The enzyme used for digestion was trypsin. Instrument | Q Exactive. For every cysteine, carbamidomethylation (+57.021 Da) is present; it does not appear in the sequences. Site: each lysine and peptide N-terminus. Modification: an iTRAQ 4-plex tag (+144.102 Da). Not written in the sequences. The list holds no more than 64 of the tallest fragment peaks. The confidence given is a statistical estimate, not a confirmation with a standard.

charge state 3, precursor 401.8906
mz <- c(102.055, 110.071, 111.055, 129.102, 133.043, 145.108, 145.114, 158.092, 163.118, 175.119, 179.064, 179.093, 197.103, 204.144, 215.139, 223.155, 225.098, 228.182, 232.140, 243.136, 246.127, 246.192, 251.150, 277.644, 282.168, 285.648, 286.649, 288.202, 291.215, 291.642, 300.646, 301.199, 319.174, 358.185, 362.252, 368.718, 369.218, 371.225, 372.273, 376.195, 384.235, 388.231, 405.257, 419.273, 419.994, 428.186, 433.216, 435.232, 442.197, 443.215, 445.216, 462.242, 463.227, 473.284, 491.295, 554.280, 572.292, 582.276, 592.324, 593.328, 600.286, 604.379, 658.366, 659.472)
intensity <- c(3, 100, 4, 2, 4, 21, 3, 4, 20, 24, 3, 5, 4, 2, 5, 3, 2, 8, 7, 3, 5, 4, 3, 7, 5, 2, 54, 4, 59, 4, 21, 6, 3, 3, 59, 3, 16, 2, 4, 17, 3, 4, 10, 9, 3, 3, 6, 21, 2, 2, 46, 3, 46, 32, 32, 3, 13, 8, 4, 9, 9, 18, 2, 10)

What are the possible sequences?
SSGSHLEAK
Confidence in the match: very high

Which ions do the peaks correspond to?
110.071 Imm-H, 362.252 y(2)+, 291.215 y(1)+, 463.227 b(4)+, 445.216 b(4)-H2O+, 491.295 y(3)+, 473.284 y(3)-H2O+, 300.646 b(5)++, 435.232 a(4)+, 145.108 whole tag, 604.379 y(4)+, 376.195 b(3)+, 572.292 a(5)+, 600.286 b(5)+, 582.276 b(5)-H2O+, 232.140 b(1)+, 215.139 internal LE-CO, 291.642 b(5)-H2O++, 197.103 internal SH-CO, 319.174 b(2)+, 243.136 internal LE, 358.185 b(3)-H2O+, 223.155 internal HL-CO, 102.055 Imm-E, 251.150 internal HL, 371.225 y(5)++, 204.144 a(1)+, 225.098 internal SH

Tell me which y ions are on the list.
y1, y2, y3, y4 and y5.

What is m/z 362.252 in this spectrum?
Ion: y(2)+. m/z: 362.252. Corresponds to the last 2 residues (AK), charge 1+.

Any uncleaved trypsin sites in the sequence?
None present.

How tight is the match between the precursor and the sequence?
Expected m/z 401.8906; deviation +0.1 ppm.